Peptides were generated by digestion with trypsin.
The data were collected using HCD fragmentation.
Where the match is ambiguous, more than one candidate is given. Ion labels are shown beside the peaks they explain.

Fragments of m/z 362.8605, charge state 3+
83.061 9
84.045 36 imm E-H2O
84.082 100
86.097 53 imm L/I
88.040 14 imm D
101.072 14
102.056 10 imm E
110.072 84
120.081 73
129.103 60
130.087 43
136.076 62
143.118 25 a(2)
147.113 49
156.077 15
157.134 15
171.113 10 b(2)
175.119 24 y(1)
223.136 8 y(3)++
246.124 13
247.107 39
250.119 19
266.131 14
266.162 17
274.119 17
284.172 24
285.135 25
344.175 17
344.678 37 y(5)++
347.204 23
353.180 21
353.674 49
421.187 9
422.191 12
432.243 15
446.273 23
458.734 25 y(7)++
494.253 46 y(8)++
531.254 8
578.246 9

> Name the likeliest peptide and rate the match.
VALDNENRR [firm]

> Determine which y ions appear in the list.
y1, y3, y5, y7 and y8.

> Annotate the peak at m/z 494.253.
m/z 494.253: y(8)++, the last 8 residues (ALDNENRR), charge 2+.